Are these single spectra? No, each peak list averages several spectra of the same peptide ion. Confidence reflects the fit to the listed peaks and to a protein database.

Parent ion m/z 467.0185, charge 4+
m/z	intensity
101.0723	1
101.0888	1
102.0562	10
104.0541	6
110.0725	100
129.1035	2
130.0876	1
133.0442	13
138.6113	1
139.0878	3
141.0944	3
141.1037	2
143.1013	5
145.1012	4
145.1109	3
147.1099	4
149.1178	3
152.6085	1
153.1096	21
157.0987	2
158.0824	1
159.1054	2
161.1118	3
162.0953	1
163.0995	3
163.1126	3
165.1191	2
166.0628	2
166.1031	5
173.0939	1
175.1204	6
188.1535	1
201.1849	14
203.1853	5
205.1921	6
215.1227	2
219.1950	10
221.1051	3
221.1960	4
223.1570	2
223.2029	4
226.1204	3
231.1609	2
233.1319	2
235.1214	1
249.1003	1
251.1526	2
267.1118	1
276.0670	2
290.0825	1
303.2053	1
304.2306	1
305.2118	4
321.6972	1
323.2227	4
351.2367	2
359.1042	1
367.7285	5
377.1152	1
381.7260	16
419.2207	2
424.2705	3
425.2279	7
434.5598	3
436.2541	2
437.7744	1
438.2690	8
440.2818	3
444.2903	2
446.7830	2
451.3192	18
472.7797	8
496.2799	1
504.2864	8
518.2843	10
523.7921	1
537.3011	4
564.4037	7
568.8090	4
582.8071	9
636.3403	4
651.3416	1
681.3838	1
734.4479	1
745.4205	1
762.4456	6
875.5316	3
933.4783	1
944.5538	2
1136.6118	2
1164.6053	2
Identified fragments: 451.3192 = y1 +K[+304.2054] | 564.4037 = y2 +L | 351.2367 = y3++ +H | 231.1609 = b1++ +[+304.2054]-R | 762.4456 = b4 +TAE | 381.7260 = b4++ | 875.5316 = b5 +I | 438.2690 = b5++ | 518.2843 = b6++ +C[+57.0215] | 1164.6053 = b7 +E | 582.8071 = b7++ | 651.3416 = b8++ +H | 434.5598 = b8+++ | 745.4205 = b4-NH3 | 734.4479 = a4 | 1136.6118 = a7 | 145.1012 = int TA-CO | 173.0939 = int TA | 223.1570 = int HL-CO | 249.1003 = int EH-H2O | 251.1526 = int HL | 267.1118 = int EH | 290.0825 = int C[+57.0215]E | 102.0562 = imm E | 110.0725 = imm H | 133.0442 = imm C(cam) | 305.2118 = intact tag
Candidate: [+304.2054]-RTAEIC[+57.0215]EHLK[+304.2054] (99%)
PTMs: an iTRAQ 8-plex tag on the N-terminus, carbamidomethylation on C6 and an iTRAQ 8-plex tag on K10 | Formula: C66[13C]14H137N23[15N]2O23S | Intensity explained: 52% | Bond coverage: 7 of 9 | Protein: Glycerol kinase (glpK, P0A6F3) | Order not fixed by the main ion series: T2-E4

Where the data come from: Material from Escherichia coli was analysed. The method of fragmentation was HCD.